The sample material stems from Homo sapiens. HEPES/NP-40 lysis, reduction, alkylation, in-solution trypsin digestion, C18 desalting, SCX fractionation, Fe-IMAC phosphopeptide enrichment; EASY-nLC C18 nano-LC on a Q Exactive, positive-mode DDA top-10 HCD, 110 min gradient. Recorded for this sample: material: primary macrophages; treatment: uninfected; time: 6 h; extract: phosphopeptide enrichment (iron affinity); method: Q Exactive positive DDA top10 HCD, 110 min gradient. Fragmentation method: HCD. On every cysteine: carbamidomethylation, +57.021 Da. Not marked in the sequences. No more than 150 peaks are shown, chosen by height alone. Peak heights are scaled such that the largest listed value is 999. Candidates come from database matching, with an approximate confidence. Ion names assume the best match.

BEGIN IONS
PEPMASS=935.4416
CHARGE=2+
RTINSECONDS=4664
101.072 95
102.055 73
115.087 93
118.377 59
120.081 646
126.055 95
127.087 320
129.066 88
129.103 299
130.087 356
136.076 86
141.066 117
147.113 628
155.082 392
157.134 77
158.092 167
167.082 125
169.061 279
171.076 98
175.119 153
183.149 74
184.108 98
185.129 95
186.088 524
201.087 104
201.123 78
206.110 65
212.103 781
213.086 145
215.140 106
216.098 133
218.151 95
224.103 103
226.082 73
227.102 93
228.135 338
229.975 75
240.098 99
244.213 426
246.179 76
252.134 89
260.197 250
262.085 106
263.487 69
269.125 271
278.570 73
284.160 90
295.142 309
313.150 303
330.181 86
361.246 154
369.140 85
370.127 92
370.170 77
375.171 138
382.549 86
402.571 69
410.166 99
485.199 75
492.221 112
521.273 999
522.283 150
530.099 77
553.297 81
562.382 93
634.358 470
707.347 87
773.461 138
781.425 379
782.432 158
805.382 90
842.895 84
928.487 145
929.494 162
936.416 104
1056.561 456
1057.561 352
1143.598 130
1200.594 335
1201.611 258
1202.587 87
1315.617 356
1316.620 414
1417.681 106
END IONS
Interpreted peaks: 147.113 [y1+], 260.197 [y2+], 361.246 [y3+], 521.273 [y4+], 634.358 [y5+], 781.425 [y6+], 928.487 [y7+], 1056.561 [y8+], 1143.598 [y9+], 1200.594 [y10+], 1315.617 [y11+], 842.895 [y15++], 186.088 [b2+], 129.103 [y1-H2O+], 130.087 [y1-NH3+], 805.382 [y14-H2O++], 169.061 [b2-NH3+], 226.082 [b3-NH3+], 158.092 [a2+], 127.087 [GP-CO internal], 129.066 [AG internal], 155.082 [GP internal], 184.108 [PN-CO internal], 212.103 [PN internal], 215.140 [TI internal], 216.098 [NT internal], 262.085 [CT internal], 269.125 [GPN internal], 295.142 [FF internal], 313.150 [PNT internal], 370.170 [GPNT internal], 375.171 [ICT internal], 485.199 [PNTN[Deamidated]G internal], 101.072 [immonium Q], 120.081 [immonium F], 782.432 [y6+ iso1], 929.494 [y7+ iso1], 1057.561 [y8+ iso1], 1316.620 [y11+ iso1]
Call: NAGPNTN[Deamidated]GSQFFICTIK - 98%
Error: -2.2 ppm
From protein: Peptidyl-prolyl cis-trans isomerase F, mitochondrial (PPIF, P30405)
Organism: Homo sapiens
Precursor neutral mass: 1868.869 Da
Residues the ladder does not order: N1-A2, G3-T6